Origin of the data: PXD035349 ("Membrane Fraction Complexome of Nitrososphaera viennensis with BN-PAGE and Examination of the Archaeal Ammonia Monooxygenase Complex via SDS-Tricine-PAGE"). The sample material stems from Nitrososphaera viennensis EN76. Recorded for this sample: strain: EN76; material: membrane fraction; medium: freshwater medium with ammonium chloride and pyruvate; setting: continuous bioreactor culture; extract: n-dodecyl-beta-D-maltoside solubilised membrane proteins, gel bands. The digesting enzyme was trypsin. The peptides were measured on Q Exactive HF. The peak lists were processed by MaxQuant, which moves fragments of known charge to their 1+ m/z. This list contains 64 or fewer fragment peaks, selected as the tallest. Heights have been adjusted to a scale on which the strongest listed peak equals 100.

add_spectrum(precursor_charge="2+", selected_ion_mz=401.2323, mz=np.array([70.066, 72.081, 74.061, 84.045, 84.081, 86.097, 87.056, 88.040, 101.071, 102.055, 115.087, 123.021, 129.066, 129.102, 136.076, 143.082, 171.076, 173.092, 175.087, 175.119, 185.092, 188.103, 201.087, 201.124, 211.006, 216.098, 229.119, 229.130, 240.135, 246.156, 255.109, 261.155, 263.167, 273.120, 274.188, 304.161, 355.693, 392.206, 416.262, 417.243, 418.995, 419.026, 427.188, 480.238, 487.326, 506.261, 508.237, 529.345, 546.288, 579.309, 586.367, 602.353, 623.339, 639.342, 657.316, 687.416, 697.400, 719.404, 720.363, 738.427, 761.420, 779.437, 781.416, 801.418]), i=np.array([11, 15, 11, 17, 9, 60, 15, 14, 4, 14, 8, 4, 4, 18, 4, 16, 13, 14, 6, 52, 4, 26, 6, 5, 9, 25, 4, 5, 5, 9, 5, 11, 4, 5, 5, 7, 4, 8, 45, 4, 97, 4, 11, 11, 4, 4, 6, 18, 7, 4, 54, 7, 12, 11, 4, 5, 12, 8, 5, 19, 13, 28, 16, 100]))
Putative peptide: NTGLGIAR
Confidence: almost certain, 99%
Molecular formula: C33H60N12O11
Precursor mass error: -0.5 ppm
Explained intensity: 35%
Cleavages seen: 6 of 7
From protein: 50S ribosomal protein L4p (rpl4p, A0A060HNB3)
Protein positions: 67-74
Protein's organism: Nitrososphaera viennensis
Assigned peaks:
ion	m/z
imm. T	74.061
imm. L/I	86.097
a1	87.056
y1	175.119
a2	188.103
b2	216.098
y2-NH3	229.130
y2	246.156
b3-H2O	255.109
b3	273.120
y4	416.262
y5	529.345
y6	586.367
y7	687.416